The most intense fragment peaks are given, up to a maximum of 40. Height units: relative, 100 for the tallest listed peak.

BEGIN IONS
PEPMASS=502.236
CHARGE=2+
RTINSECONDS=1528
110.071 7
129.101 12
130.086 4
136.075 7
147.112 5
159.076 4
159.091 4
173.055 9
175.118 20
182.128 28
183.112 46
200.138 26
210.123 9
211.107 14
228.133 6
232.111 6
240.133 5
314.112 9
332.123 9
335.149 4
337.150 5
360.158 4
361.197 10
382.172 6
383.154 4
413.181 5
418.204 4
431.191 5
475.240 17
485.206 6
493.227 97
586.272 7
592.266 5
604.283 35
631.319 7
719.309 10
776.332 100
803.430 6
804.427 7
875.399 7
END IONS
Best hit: QVGDENWR, probability 0.99
Molecular formula: C42H62N14O15 | Monoisotopic mass: 1002.4519 Da | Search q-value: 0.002 | Protein: Transportin-1 (TNPO1, Q92973) | Termini: one end was not made by the enzyme
Identified fragments:
mz,ion
175.12,y1
361.20,y2
475.24,y3
604.28,y4
719.31,y5
360.16,y5++
776.33,y6
875.40,y7
228.13,b2
586.27,y4-H2O
210.12,b2-H2O
211.11,b2-NH3
382.17,b4-H2O
383.15,b4-NH3
200.14,a2
493.23,precursor-H2O++
173.06,int. GD
159.09,imm W

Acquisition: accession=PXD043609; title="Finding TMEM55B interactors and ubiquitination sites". The sample material stems from Homo sapiens. Conditions of this sample: strain: U2OS; material: cells; genotype: overexpression of TMEM55B-GFP; extract: GFP immunoprecipitation, gel bands. Peptides were generated by digestion with trypsin. MS/MS on Orbitrap Fusion Lumos, fragmentation by HCD.